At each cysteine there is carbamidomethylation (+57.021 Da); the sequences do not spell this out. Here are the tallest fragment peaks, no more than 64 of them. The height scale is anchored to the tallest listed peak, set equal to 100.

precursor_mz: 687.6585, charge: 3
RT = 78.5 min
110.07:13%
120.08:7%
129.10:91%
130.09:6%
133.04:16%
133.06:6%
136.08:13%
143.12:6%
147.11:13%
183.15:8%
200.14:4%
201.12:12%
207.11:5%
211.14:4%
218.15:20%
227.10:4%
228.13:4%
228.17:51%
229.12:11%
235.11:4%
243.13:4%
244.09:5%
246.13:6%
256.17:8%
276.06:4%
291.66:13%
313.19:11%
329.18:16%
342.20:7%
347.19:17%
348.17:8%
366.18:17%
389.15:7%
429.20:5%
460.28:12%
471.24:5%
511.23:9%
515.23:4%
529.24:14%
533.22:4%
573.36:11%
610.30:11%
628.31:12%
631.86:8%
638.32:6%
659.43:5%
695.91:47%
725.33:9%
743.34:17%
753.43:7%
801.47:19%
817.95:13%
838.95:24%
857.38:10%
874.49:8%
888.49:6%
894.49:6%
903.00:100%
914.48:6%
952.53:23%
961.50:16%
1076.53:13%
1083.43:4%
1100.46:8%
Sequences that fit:
#1 EVHYVDNQDCIDLIEAK: 99%
Chemical formula: C88H137N23O32S
Theoretical neutral mass: 2059.9521 Da
Precursor error: +0.8 ppm
Explained intensity: 52%
Protein match: Unconventional myosin-VI (MYO6, E1BPK6)
Species: Bos taurus
Measured neutral mass: 2059.954 Da
Specificity: one end was not made by the enzyme
Ion assignments: imm H 110.07; y1-H2O 129.10; y1-NH3 130.09; imm C(cam) 133.04; imm Y 136.08; y1 147.11; y2-H2O 200.14; a2 201.12; y2 218.15; b2 229.12; y3-H2O 329.18; int(IDL) 342.20; y3 347.19; b3-H2O 348.17; b3 366.18; int(DCI) 389.15; b7^2+ 429.20; y4 460.28; int(DLIE) 471.24; b4-H2O 511.23; int(HYVD) 515.23; b4 529.24; y5 573.36; b5-H2O 610.30; b5 628.31; b6-H2O 725.33; b6 743.34; y7 801.47; b7 857.38; y8 961.50; y9 1076.53; b9-NH3 1083.43; b9 1100.46

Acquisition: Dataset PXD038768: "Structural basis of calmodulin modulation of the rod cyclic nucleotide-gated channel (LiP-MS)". The sample was obtained from Bos taurus. Sample details: material: rod outer segment membranes. The digestion used trypsin. Instrument and fragmentation method: Orbitrap Exploris 480, HCD.